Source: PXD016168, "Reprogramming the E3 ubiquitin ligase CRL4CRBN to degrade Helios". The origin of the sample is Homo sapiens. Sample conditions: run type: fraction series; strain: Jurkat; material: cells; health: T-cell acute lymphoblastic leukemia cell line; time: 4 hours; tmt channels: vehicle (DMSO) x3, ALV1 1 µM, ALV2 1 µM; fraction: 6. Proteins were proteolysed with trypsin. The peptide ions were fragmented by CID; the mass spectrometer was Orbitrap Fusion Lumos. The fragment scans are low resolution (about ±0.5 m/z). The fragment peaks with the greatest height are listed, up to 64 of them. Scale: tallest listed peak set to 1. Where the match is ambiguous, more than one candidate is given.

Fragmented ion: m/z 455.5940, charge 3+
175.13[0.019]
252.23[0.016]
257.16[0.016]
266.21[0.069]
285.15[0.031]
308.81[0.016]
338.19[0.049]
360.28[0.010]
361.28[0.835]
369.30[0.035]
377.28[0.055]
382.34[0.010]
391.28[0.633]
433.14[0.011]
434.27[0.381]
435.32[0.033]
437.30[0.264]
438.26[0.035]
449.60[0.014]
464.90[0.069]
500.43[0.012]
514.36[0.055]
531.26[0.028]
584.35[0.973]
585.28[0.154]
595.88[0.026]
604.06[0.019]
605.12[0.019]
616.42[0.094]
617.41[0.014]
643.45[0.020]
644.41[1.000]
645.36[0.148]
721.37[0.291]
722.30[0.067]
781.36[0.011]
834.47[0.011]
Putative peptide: (+229.16)-GFPIHFVYR
Match confidence: 99%
Molecular formula: C65[13C]4H98N15[15N]O13
Precursor error: -0.2 ppm
Source protein: Centrosomal protein of 76 kDa (CEP76, Q8TAP6)
Position in protein: 595-603
Protein's organism: Homo sapiens
Observed mass: 1363.760 Da
Order taken from the database: G1-F2
What each peak is: 266.21 (b3++); 338.19 (y2); 361.28 (y5++); 391.28 (b5++); 434.27 (b2); 435.32 (b2 isotope); 437.30 (y3); 438.26 (y3 isotope); 464.90 (b6++); 514.36 (b7++); 584.35 (y4); 585.28 (y4 isotope); 595.88 (b8++); 616.42 (a4); 644.41 (b4); 645.36 (b4 isotope); 721.37 (y5); 722.30 (y5 isotope); 834.47 (y6)